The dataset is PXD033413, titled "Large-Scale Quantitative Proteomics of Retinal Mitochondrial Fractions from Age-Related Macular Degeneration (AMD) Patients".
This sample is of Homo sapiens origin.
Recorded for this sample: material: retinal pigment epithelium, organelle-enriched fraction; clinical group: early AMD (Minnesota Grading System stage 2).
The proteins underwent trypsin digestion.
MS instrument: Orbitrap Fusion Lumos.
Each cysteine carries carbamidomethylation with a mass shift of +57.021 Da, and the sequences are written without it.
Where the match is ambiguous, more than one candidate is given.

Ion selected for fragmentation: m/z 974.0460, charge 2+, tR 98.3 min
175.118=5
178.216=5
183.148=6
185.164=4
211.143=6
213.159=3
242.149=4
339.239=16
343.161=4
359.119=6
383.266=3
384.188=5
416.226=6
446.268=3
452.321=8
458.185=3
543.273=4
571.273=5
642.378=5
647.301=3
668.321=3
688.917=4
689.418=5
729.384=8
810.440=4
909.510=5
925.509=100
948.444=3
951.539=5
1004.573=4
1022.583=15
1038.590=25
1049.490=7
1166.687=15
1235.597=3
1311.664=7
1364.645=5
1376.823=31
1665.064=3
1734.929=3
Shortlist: {"VLDS[Formyl]GAPIKIPVGPETLGR": 0.85, "something else": 0.15}
Chemical formula: C87H147N23O27; Calculated mass: 1946.0837 Da; Share of listed intensity explained: 80%; From protein: ATP synthase F(1) complex subunit beta, mitochondrial (ATP5F1B, P06576); Protein's organism: Homo sapiens; Observed mass: 1946.077 Da; Residues the ladder does not order: V1-L2, D3-A6, P11-V12, G13-E15, T16-G18
Ions assigned:
175.118=5 "y1"
178.216=5 "none"
183.148=6 "int PI-CO"
185.164=4 "a2"
211.143=6 "int PI"
213.159=3 "b2"
242.149=4 "none"
339.239=16 "int PIK"
343.161=4 "none"
359.119=6 "int DS[Formyl]GA"
383.266=3 "none"
384.188=5 "none"
416.226=6 "none"
446.268=3 "y4"
452.321=8 "int PIKI"
458.185=3 "none"
543.273=4 "a6"
571.273=5 "b6"
642.378=5 "none"
647.301=3 "none"
668.321=3 "b7"
688.917=4 "y13++"
689.418=5 "y13++ 13C"
729.384=8 "y7"
810.440=4 "y8-H2O"
909.510=5 "b9"
925.509=100 "y9"
948.444=3 "none"
951.539=5 "none"
1004.573=4 "b10-H2O"
1022.583=15 "b10"
1038.590=25 "y10"
1049.490=7 "none"
1166.687=15 "y11"
1235.597=3 "none"
1311.664=7 "none"
1364.645=5 "none"
1376.823=31 "y13"
1665.064=3 "none"
1734.929=3 "y17"